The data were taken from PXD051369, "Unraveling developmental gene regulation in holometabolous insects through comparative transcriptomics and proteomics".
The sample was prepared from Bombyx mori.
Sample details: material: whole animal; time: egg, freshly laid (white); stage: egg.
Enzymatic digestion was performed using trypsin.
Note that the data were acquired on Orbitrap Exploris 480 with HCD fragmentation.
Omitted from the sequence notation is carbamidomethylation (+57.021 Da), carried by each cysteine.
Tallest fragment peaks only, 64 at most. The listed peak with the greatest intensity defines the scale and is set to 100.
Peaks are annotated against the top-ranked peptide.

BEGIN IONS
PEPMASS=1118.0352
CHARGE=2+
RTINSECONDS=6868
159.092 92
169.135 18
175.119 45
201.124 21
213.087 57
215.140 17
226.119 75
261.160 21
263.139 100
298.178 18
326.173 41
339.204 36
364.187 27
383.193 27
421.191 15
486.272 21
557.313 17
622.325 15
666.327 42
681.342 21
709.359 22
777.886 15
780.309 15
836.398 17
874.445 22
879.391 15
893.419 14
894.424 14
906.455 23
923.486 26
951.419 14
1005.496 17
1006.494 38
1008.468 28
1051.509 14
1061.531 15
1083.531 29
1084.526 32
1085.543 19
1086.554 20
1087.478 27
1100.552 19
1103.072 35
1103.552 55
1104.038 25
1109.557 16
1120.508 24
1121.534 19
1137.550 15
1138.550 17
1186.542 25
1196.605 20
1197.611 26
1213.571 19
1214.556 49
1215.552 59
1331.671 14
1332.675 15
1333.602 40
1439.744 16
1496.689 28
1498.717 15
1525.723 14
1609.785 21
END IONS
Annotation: y1 +R at 175.119, y9 at 1087.478, y10 +V at 1186.542, y11 +F at 1333.602, y12 +Y at 1496.689, y13 +L at 1609.785
Interpretation: GSPVADVLYFVFTGSDEEFR, high, 90%
Formula: C103H147N23O33
Theoretical neutral mass: 2234.0532 Da
Share of listed intensity explained: 11%
Bonds covered: 6 of 19
Source protein: Ecdysteroid 22-phosphate (eck, Q0PCR8)
Position in protein: 267-286
Taxon: Bombyx mori
Measured neutral mass: 2234.056 Da
Stretches of unproven order: G1-V7, F12-F19